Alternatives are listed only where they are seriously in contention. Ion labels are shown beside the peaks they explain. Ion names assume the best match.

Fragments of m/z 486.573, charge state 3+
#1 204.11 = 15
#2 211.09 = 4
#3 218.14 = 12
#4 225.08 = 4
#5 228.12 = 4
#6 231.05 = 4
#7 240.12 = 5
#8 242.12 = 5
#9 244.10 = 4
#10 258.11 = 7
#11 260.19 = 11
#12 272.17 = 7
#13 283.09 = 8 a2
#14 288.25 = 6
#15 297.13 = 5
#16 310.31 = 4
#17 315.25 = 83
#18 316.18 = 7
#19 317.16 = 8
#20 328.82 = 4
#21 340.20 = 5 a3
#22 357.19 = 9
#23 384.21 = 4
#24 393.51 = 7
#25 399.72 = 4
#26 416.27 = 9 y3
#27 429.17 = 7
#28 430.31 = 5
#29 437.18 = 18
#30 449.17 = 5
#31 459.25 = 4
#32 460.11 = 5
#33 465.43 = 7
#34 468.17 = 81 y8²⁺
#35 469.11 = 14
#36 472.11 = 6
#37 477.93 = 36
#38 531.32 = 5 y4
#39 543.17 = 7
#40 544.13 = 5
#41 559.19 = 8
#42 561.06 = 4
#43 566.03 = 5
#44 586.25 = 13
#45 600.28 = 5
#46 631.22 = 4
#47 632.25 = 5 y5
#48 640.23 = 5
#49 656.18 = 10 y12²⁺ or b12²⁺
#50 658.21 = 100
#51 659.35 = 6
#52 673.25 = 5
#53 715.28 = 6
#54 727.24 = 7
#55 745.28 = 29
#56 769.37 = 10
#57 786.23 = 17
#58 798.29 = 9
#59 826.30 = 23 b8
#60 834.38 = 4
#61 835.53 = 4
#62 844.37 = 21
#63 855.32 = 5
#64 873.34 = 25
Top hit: M(ox)YGGVTNSTDLRK (0.80)
Neutral mass: 1456.697 Da

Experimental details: Taxonomy: Bacillus subtilis subsp. subtilis NCIB 3610 = ATCC 6051 = DSM 10. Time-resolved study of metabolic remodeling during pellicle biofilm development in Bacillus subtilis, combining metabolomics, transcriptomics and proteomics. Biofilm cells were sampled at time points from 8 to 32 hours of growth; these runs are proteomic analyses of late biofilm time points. The sample: strain: NCIB 3610; material: pellicle biofilm cells; time: 32 h. Proteins were digested with trypsin. Dissociation method: HCD. Fragments were measured at unit resolution, so match them within 0.5 m/z.